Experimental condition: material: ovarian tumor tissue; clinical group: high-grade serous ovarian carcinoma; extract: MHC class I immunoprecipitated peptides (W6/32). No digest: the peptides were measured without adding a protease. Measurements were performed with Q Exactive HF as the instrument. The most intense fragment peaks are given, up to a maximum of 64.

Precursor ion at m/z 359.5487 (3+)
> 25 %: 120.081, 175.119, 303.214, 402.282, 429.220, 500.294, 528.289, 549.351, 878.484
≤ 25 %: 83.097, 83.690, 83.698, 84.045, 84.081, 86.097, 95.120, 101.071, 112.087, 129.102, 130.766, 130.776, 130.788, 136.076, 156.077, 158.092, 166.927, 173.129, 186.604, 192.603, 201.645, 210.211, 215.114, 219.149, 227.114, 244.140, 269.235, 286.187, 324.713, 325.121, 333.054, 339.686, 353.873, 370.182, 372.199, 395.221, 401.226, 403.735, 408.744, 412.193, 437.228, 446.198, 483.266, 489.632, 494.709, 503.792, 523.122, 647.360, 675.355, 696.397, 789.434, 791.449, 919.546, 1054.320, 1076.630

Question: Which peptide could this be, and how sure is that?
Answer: SRQGVFVKR
Probability correct: 0.99
Alternatives: none found

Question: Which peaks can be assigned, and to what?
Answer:
mz,ion
84.045,Q-NH3 immonium
84.081,K-NH3 immonium
101.071,Q immonium
112.087,R-NH3 immonium
120.081,F immonium
158.092,y(1)-NH3
175.119,y(1)
186.604,b(3)²⁺
201.645,y(3)²⁺
215.114,b(4)²⁺
227.114,b(2)-NH3
244.140,b(2)
286.187,y(2)-NH3
303.214,y(2)
324.713,y(5)²⁺
353.873,precursor-NH3³⁺
372.199,b(3)
401.226,a(4)
402.282,y(3)
408.744,y(7)-NH3²⁺
412.193,b(4)-NH3
429.220,b(4)
500.294,a(5)
528.289,b(5)
549.351,y(4)
647.360,a(6)
675.355,b(6)
1076.630,precursor

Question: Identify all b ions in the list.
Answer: b2, b3, b4, b5 and b6.